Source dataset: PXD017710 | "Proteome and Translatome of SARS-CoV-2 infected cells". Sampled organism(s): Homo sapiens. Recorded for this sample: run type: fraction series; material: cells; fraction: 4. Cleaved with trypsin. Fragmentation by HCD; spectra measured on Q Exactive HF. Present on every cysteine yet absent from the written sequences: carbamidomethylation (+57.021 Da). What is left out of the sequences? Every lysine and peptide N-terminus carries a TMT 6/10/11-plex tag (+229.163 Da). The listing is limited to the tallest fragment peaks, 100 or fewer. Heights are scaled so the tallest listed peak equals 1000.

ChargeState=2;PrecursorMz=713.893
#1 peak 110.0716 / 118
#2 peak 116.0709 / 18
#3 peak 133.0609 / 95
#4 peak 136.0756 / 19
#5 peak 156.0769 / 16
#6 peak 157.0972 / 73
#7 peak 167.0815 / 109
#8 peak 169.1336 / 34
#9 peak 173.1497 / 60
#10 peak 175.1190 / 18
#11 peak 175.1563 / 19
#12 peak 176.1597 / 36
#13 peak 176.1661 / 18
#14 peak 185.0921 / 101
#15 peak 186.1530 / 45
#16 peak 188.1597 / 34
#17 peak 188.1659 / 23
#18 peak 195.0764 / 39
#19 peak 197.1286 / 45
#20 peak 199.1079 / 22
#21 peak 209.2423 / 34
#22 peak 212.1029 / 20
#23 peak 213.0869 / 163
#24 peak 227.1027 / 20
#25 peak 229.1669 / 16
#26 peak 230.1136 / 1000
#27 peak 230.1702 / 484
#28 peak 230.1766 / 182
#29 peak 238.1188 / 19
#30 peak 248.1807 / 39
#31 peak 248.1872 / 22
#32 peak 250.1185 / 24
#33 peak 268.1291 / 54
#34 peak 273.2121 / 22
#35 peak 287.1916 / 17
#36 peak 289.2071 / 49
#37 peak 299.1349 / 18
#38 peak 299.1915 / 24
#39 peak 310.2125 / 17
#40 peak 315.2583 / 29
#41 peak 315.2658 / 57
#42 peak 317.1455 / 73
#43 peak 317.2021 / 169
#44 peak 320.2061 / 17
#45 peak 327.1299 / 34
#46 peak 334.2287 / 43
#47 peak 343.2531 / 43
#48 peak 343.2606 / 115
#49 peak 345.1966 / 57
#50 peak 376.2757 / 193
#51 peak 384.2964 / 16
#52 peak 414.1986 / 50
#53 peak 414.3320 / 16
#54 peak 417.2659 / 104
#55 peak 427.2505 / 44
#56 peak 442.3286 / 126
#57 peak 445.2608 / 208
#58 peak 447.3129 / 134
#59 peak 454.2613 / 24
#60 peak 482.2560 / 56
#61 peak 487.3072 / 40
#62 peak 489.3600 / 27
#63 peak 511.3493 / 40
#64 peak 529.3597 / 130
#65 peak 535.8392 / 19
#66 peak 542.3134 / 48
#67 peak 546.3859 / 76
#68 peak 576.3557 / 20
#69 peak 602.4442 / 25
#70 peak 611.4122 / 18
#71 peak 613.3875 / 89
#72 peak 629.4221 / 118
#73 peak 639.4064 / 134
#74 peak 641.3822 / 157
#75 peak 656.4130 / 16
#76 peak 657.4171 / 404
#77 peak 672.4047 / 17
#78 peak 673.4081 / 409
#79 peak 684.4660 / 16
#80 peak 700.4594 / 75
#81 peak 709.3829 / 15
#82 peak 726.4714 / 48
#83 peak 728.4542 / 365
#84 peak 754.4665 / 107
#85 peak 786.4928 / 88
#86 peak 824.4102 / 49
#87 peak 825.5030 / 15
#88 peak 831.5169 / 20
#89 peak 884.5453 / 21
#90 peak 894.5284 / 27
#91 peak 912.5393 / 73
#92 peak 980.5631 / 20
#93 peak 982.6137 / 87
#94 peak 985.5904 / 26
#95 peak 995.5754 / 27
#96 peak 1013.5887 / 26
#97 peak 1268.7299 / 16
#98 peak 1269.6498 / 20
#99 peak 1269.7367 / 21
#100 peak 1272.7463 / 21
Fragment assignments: [(133.0609, "y1 +N"), (230.1136, "y2 +P"), (317.1455, "y3 +S"), (414.1986, "y4 +P"), (343.2531, "b1 +I"), (442.3286, "b2 +V"), (529.3597, "b3 +S"), (657.4171, "b4 +Q"), (728.4542, "b5 +A"), (825.5030, "b6 +P"), (912.5393, "b7 +S"), (1013.5887, "b8 +T"), (212.1029, "y2-H2O"), (213.0869, "y2-NH3"), (299.1349, "y3-H2O"), (511.3493, "b3-H2O"), (639.4064, "b4-H2O"), (894.5284, "b7-H2O"), (995.5754, "b8-H2O"), (315.2583, "a1"), (414.3320, "a2"), (629.4221, "a4"), (700.4594, "a5"), (884.5453, "a7"), (985.5904, "a8"), (230.1702, "intact tag")]
Peptide: IVSQAPSTPSPN - 0.99
Modified residues: only the fixed ones; Chemical formula: C59[13C]4H104N15[15N]O21; Theoretical neutral mass: 1425.7666 Da; Backbone bonds with an ion: 11 of 11; Source protein: Cadherin-2 (CDH2, P19022); Location: 308-319; Precursor neutral mass: 1425.771 Da; Specificity: one end was not made by the enzyme; Stretches of unproven order: none